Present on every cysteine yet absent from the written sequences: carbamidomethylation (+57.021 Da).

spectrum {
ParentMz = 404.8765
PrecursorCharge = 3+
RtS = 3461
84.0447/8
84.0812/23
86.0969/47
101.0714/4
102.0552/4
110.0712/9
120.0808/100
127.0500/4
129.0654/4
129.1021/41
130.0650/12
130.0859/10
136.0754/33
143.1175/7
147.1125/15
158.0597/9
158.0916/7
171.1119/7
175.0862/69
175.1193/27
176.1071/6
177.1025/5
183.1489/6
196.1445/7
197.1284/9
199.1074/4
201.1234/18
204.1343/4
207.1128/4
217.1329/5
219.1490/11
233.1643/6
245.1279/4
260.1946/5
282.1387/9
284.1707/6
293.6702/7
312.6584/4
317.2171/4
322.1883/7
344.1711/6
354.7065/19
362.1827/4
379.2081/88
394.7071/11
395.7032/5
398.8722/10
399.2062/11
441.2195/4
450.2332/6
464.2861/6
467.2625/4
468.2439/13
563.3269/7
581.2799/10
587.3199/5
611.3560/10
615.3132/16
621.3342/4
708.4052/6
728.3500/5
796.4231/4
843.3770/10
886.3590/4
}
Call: QIKDFW[Oxidation]GFR
Assignment confidence: 90%
Theoretical neutral mass: 1211.6087 Da; Share of listed intensity explained: 47%; Bonds covered: 6 of 8; Protein match: Beta-ureidopropionase (100114526, A0A7M7G229); Species: Nasonia vitripennis; Neutral mass: 1211.608 Da; Order taken from the database: Q1-K3
Ion assignments:
175.1193 y1+
322.1883 y2+
379.2081 y3+
581.2799 y4+
728.3500 y5+
843.3770 y6+
158.0916 y1-NH3+
362.1827 y3-NH3+
467.2625 b4-H2O+
468.2439 b4-NH3+
615.3132 b5-NH3+
101.0714 a1+
398.8722 precursor-H2O+++
399.2062 precursor-NH3+++
84.0447 imm. Q-NH3
84.0812 imm. K-NH3
86.0969 imm. L/I
120.0808 imm. F

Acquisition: In terms of species, the sample is from Nasonia vitripennis. Proteins were cut into peptides with trypsin. Spectrometer: Q Exactive HF.